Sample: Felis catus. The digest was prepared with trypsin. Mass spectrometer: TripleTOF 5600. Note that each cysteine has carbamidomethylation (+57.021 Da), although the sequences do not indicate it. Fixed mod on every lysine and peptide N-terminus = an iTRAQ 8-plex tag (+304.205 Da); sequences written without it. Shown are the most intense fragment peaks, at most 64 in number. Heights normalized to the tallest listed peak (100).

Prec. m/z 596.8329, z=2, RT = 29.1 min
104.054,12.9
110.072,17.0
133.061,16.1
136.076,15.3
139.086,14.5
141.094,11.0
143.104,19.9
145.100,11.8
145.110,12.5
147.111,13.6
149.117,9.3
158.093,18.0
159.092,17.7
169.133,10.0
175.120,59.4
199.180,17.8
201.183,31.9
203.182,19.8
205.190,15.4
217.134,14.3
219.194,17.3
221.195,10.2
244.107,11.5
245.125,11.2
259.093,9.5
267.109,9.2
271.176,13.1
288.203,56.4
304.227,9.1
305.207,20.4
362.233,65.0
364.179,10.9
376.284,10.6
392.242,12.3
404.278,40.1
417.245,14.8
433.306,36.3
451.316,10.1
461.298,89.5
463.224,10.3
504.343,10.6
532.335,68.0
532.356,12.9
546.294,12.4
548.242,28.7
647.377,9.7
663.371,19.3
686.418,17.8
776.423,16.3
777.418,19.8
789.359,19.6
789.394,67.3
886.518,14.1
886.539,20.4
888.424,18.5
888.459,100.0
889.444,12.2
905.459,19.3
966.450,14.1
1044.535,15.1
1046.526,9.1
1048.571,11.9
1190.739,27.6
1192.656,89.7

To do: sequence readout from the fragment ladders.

Charge 2+ and m/z 596.8329 put the neutral mass of the precursor at 1191.651 Da.

y series, C-terminal residue first, counted from water plus a proton (19.018):
y1 175.120: +156.102 = R
y2 288.203: +113.083 = L/I
y3 417.245: +129.042 = E
y4 546.294: +129.049 = E
y6 789.394: +243.100 = a gap consistent with D + Q, or E + N, or G + W
Step from the last y ion to MH+: 403.26 = V with the terminal +304.21

Start at 1.007 (a proton) and follow the b series from the N-terminus:
b1 404.278: +403.271 = V with the terminal +304.21
b2 461.298: +57.020 = G
b3 647.377: +186.079 = W
b4 776.423: +129.046 = E
b5 905.459: +129.036 = E
Last b -> MH+ - H2O (whole peptide): 269.19 = a gap consistent with L/I + R

The matching peptide is VGWEELR; 1191.655 Da is its calculated mass. Telling L from I takes more than these masses.

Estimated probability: 99%
Peak identities: 158.09 y1-NH3 | 159.09 imm. W | 175.12 y1 | 271.18 y2-NH3 | 288.20 y2 | 376.28 a1 | 404.28 b1 | 417.25 y3 | 433.31 a2 | 461.30 b2 | 546.29 y4 | 647.38 b3 | 776.42 b4 | 789.39 y6 | 905.46 b5 | 1192.66 p